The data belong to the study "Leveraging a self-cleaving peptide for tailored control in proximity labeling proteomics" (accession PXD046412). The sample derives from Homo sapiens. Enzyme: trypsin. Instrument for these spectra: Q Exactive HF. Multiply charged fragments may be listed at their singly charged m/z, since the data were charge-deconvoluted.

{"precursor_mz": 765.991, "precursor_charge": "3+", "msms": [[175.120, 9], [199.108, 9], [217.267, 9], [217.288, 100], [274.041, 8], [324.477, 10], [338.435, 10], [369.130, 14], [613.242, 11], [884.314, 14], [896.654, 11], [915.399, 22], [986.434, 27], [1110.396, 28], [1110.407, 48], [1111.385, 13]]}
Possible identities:
#1 KAEDIENDALSPEEQEEC(+119.00)K, probability 40%
Explained peaks:
y2: 369.130
int PEEQE: 613.242
y6: 884.314
b8: 915.399
b9: 986.434
y8: 1110.407